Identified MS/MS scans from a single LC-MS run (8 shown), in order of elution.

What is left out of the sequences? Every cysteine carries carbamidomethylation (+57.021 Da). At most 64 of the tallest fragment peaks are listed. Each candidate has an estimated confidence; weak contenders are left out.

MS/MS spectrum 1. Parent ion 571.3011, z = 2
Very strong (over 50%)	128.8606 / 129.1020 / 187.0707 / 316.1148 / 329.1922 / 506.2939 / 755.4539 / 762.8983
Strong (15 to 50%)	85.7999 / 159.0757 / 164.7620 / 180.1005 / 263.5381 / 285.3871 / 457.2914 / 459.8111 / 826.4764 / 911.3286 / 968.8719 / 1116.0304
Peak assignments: 159.0757: a2+, 187.0707: b2+, 316.1148: b3+, 329.1922: y3+, 457.2914: y4+, 755.4539: y7+, 826.4764: y8+
Sequences that fit:
1. GEEAGQLKPGR - 0.99
Mods: none; Elemental formula: C47H80N16O17; Monoisotopic mass: 1140.5887 Da; Mass error: -1.0 ppm; Backbone bonds with an ion: 5 of 10; Order not fixed by the main ion series: G1-E2, G5-L7, P9-R11

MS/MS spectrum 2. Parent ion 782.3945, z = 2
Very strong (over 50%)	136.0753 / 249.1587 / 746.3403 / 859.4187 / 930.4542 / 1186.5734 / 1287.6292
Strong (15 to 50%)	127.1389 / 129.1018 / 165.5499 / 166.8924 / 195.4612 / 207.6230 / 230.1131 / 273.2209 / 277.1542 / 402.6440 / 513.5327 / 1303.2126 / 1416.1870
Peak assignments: 129.1018: y1-H2O+, 136.0753: imm. Y, 230.1131: internal-TGA, 249.1587: a2+, 277.1542: b2+, 746.3403: y6+, 859.4187: y7+, 930.4542: y8+, 1186.5734: y11+, 1287.6292: y12+
Sequences that fit:
1. LYTGAQAINENQNK - 0.90
Mods: none; Elemental formula: C66H106N20O24; Monoisotopic mass: 1562.7689 Da; Mass error: +3.6 ppm; Backbone bonds with an ion: 5 of 13; Order not fixed by the main ion series: L1-Y2, G4-Q6, N9-K14

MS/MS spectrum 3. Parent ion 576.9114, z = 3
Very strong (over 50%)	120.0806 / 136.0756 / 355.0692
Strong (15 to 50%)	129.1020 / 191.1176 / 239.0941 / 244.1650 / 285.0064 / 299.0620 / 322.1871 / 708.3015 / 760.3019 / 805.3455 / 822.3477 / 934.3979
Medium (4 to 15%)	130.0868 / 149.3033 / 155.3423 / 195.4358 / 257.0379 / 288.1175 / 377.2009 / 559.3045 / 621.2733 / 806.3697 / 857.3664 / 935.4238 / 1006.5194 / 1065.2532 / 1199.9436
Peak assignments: 120.0806: imm. F, 129.1020: y1-H2O+, 130.0868: y1-NH3+, 136.0756: imm. Y, 322.1871: b3+, 377.2009: y3+, 621.2733: y5+, 708.3015: y6+, 760.3019: b6+, 822.3477: y7+
Sequences that fit:
1. AHLYCDFNSDETEK - 0.90
Mods: only the fixed ones; Elemental formula: C73H105N19O28S; Monoisotopic mass: 1727.7097 Da; Mass error: +1.5 ppm; Backbone bonds with an ion: 6 of 13; Order not fixed by the main ion series: A1-L3, Y4-D6, D10-E11, T12-K14

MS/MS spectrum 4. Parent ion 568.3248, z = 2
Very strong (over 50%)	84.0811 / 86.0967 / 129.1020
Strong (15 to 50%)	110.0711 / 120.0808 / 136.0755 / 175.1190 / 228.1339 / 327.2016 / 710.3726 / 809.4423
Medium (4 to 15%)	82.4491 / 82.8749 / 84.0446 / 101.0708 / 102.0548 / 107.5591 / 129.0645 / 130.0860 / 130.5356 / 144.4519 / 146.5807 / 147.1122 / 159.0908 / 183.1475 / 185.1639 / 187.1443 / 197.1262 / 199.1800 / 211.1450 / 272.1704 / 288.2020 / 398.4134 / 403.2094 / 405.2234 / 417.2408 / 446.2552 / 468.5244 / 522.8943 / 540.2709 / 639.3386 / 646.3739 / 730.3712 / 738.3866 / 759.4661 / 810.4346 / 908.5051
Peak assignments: 86.0967: imm. L/I, 110.0711: imm. H, 175.1190: y1+, 228.1339: b2+, 272.1704: y2+, 327.2016: b3+, 403.2094: y3+, 405.2234: y7++, 540.2709: y4+, 639.3386: y5+, 710.3726: y6+, 809.4423: y7+, 908.5051: y8+
Sequences that fit:
1. LNVVAVHMPR - 0.99
Mods: none; Elemental formula: C50H86N16O12S; Monoisotopic mass: 1134.6332 Da; Mass error: +1.6 ppm; Backbone bonds with an ion: 8 of 9; Order not fixed by the main ion series: L1-N2

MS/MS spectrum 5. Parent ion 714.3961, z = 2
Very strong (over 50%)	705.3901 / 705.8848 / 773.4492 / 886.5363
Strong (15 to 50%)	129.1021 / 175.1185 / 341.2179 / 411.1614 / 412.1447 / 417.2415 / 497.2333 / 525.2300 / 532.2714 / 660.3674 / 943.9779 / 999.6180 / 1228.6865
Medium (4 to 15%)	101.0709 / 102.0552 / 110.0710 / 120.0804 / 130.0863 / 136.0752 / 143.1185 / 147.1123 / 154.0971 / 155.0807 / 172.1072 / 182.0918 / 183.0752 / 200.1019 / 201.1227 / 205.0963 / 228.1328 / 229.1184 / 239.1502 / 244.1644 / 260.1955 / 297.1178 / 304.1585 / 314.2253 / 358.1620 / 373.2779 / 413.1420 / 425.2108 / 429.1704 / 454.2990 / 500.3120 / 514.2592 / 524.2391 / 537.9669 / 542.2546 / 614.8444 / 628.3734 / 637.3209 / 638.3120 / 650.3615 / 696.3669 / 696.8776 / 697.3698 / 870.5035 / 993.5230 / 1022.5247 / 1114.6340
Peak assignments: 101.0709: a1+, 102.0552: imm. E, 172.1072: a2+, 175.1185: y1+, 182.0918: b2-H2O+, 183.0752: b2-NH3+, 200.1019: b2+, 201.1227: internal-DI-CO, 229.1184: internal-DI, 297.1178: b3-NH3+, 304.1585: y2+, 358.1620: internal-DIE, 411.1614: b4-H2O+, 412.1447: b4-NH3+, 417.2415: y3+, 429.1704: b4+, 500.3120: y8++, 514.2592: y4-H2O+, 524.2391: b5-H2O+, 525.2300: b5-NH3+, 532.2714: y4+, 542.2546: b5+, 614.8444: y10++, 637.3209: b6-H2O+, 638.3120: b6-NH3+, 650.3615: y11++, 660.3674: y5+, 705.3901: prec-H2O++, 705.8848: prec-NH3++, 773.4492: y6+, 886.5363: y7+, 993.5230: b9-H2O+, 999.6180: y8+, 1114.6340: y9+, 1228.6865: y10+
Sequences that fit:
1. QANDILLKDIER - 0.99
Mods: none; Elemental formula: C61H106N18O21; Monoisotopic mass: 1426.7780 Da; Mass error: -0.2 ppm; Backbone bonds with an ion: 11 of 11; Order not fixed by the main ion series: none

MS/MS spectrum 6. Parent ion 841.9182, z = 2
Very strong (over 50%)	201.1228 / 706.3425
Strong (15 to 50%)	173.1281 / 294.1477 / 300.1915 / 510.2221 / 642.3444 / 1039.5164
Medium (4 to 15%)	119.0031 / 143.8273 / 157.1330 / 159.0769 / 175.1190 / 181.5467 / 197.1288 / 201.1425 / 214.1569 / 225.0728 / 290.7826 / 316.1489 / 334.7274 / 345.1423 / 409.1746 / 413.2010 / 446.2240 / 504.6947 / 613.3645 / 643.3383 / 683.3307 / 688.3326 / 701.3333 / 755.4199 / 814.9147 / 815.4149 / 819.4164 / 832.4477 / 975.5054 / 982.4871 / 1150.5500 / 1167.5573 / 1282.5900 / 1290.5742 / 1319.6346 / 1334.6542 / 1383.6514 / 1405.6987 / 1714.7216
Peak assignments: 173.1281: a2+, 197.1288: internal-PV, 201.1228: b2+, 294.1477: y2+, 300.1915: b3+, 316.1489: internal-VTD, 345.1423: internal-TDQ, 409.1746: y3+, 413.2010: internal-PVTD, 446.2240: y4-CH4SO+, 510.2221: y4+, 642.3444: y6-CH4SO+, 683.3307: b7-H2O+, 688.3326: y6-H2O+, 706.3425: y6+, 819.4164: y7+, 982.4871: y8+, 1039.5164: y9+, 1150.5500: y10-NH3+, 1167.5573: y10+, 1282.5900: y11+, 1383.6514: y12+
Sequences that fit:
1. SIVTDQGYIPVTDM[Oxidation]K - 0.99
Mods: oxidation on M14; Elemental formula: C73H119N17O26S; Monoisotopic mass: 1681.8233 Da; Mass error: -0.9 ppm; Backbone bonds with an ion: 11 of 14; Order not fixed by the main ion series: S1-I2, P10-V11, M14-K15

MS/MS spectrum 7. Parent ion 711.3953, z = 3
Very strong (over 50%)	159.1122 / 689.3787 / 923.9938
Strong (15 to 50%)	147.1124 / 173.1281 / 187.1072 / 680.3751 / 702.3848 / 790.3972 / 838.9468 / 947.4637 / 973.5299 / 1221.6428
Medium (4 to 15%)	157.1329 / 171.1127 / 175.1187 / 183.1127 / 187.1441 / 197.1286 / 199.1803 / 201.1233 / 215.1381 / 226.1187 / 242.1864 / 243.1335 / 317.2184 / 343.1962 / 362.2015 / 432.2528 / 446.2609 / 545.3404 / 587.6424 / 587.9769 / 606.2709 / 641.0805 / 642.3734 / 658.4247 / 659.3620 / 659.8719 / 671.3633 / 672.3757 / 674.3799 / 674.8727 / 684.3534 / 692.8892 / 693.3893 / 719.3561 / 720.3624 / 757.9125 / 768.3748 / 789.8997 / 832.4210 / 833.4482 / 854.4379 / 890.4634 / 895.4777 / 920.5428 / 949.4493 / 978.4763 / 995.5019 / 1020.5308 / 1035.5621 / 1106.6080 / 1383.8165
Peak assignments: 147.1124: y1+, 159.1122: y3++, 187.1072: b2+, 242.1864: y2-H2O+, 317.2184: y3+, 343.1962: b4+, 446.2609: y4+, 642.3734: y12++, 692.8892: y13++, 693.3893: y13++ iso1, 838.9468: y15++, 895.4777: y16++, 923.9938: y17++, 973.5299: y18++
Sequences that fit:
1. SVVGIYETPRETVAAIEGLK - 0.90
Mods: none; Elemental formula: C95H158N24O31; Monoisotopic mass: 2131.1525 Da; Mass error: +5.4 ppm; Backbone bonds with an ion: 9 of 19; Order not fixed by the main ion series: S1-V2, Y6-E7, P9-I16, G18-L19

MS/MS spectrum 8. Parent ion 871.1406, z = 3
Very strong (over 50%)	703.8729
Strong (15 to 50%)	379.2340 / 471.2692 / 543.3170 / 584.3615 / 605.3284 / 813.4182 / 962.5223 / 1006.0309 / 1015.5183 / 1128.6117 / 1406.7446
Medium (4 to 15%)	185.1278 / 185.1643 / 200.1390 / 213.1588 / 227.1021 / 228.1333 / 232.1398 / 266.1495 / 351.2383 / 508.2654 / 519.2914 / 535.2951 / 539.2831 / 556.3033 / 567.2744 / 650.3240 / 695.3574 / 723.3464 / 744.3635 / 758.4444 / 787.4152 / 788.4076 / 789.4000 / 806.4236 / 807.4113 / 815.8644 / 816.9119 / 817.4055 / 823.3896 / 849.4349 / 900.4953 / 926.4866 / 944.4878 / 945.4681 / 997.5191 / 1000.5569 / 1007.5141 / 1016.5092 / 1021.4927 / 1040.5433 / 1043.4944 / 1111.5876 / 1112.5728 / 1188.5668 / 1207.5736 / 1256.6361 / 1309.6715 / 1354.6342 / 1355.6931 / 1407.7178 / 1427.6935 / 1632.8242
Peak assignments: 508.2654: b10++, 543.3170: y5+, 556.3033: b11-NH3++, 744.3635: b7+, 758.4444: y7+, 806.4236: b15++, 926.4866: b9-H2O+, 944.4878: b9+, 997.5191: b10-H2O+, 1000.5569: y9+, 1015.5183: b10+, 1111.5876: b11-NH3+, 1128.6117: b11+
Sequences that fit:
1. KGMEQAVTVAIQNLQEISKPIEGK - 0.90
Mods: none; Elemental formula: C113H195N31O37S; Monoisotopic mass: 2610.4051 Da; Mass error: -2.0 ppm; Backbone bonds with an ion: 7 of 23; Order not fixed by the main ion series: K1-V7, T8-V9, Q12-Q15, E16-I17, S18-K19, P20-K24

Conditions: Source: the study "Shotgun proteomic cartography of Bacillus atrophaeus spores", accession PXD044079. Sample organism: Bacillus atrophaeus ATCC 9372. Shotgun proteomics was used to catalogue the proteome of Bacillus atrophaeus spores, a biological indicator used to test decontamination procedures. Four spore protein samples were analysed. Sample conditions: strain: ATCC 9372; material: spores; extract: SDS-PAGE single band, trypsin digest. Protein cleavage by trypsin. The spectra were recorded on Q Exactive HF.